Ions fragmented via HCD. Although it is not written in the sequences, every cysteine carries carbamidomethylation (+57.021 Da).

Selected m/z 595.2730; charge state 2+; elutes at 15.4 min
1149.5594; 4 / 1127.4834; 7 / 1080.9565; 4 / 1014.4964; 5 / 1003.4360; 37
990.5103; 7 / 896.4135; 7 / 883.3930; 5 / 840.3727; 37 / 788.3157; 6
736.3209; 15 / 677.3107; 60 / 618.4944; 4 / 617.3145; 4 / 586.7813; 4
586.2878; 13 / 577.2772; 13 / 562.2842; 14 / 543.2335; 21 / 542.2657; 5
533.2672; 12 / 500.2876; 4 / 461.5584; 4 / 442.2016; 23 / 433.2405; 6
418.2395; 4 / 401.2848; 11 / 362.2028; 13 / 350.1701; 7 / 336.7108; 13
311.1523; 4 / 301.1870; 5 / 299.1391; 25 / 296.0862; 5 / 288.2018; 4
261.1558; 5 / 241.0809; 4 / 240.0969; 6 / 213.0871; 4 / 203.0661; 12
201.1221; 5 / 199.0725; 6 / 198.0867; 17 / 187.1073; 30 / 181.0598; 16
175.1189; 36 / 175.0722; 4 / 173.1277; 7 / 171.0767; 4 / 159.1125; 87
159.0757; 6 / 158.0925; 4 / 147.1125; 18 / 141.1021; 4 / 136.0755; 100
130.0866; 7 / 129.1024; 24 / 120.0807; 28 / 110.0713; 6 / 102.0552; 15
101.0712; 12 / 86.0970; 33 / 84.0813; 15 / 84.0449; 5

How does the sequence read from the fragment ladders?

Given a precursor m/z of 595.2730 and a charge of 2+, the neutral mass equals 1188.531 Da.

y ladder (C-terminus first), start = water + proton (19.018):
y1 147.1125: +128.0947 = K
y(n) 261.1558: +114.0433 = maybe N, or G + G
y(n) 362.2028: +101.0470 = T
y(n) 433.2405: +71.0377 = A
y(n) 562.2842: +129.0437 = E
y(n) 677.3107: +115.0265 = maybe D
y(n) 840.3727: +163.0620 = Y
y(n) 1003.4360: +163.0633 = Y
Last y ion to whole peptide (MH+): 186.10 = a mass that would fit S + V

Starting from a proton (1.007), the b series reads from the N-terminus:
b2 187.1073: +186.1000 = a mass that would fit S + V
b3 350.1701: +163.0628 = Y

These singly charged ions give only part of the sequence: <gap 186.1000>YY<gap 115.0265>EAT<gap 114.0433>K.

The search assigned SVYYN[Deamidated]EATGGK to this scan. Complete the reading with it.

186.1000 Da is SV, whose residues add up to 186.100.
115.0265 Da is N[Deamidated], whose residues add up to 115.027.
114.0433 Da is GG, whose residues add up to 114.043.
Its calculated mass is 1188.530 Da, and the precursor gives 1188.531.

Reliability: high
Peak annotations: 84.0449: imm(E-H2O); 84.0813: imm(K-NH3); 102.0552: imm(E); 129.1024: y1-H2O; 130.0866: y1-NH3; 136.0755: imm(Y); 147.1125: y1; 159.0757: int TG; 159.1125: a2; 187.1073: b2; 261.1558: y3; 350.1701: b3; 362.2028: y4; 433.2405: y5; 562.2842: y6; 677.3107: y7; 840.3727: y8; 1003.4360: y9